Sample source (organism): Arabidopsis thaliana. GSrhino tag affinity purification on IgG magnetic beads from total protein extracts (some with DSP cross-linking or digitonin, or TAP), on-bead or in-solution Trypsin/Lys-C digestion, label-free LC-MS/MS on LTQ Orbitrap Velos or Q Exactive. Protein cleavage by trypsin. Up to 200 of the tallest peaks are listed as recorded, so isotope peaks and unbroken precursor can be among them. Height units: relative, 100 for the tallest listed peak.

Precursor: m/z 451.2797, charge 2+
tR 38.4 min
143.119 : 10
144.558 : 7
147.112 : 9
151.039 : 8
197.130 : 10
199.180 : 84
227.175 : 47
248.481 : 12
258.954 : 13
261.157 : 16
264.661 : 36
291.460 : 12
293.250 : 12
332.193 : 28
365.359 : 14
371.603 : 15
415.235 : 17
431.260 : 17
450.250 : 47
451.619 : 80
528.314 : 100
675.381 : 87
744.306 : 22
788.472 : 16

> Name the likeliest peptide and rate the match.
1. LLFPVANK 0.99

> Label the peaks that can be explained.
{"147.112": "y1", "197.130": "int(PV)", "199.180": "a2", "227.175": "b2", "261.157": "y2", "264.661": "y5^2", "332.193": "y3", "415.235": "int(FPVA)", "431.260": "y4", "528.314": "y5", "675.381": "y6", "788.472": "y7"}